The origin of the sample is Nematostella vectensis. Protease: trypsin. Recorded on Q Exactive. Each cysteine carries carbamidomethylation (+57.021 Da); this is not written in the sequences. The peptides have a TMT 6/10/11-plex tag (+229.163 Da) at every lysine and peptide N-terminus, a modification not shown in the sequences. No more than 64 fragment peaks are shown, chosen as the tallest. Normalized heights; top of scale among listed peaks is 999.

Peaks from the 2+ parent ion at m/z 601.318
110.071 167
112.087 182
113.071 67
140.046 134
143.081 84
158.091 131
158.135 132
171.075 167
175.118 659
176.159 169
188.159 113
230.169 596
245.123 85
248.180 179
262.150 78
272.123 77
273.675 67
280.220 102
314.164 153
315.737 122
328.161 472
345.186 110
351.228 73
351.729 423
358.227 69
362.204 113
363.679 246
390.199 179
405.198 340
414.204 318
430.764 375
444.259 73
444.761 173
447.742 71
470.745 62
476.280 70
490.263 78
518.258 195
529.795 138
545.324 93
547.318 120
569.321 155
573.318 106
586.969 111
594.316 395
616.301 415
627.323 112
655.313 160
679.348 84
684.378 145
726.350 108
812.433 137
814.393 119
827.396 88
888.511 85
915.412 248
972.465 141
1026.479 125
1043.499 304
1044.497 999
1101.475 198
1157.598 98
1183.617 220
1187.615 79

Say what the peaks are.
* 175.118 = y1 +R
* 262.150 = y2 +S
* 476.280 = y4 +TL
* 547.318 = y5 +A
* 684.378 = y6 +H
* 812.433 = y7 +Q
* 390.199 = b1 +C
* 518.258 = b2 +Q
* 655.313 = b3 +H
* 726.350 = b4 +A
* 363.679 = b4²⁺
* 827.396 = b5 +T
* 414.204 = b5²⁺
* 470.745 = b6²⁺ +L
* 158.091 = y1-NH3
* 245.123 = y2-NH3
* 405.198 = b5-H2O²⁺
* 362.204 = a1
* 490.263 = a2
* 627.323 = a3
* 110.071 = immonium H
* 112.087 = immonium R-NH3
* 230.169 = tag ion

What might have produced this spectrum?
CQHATLSR 99%

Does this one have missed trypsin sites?
The peptide contains none.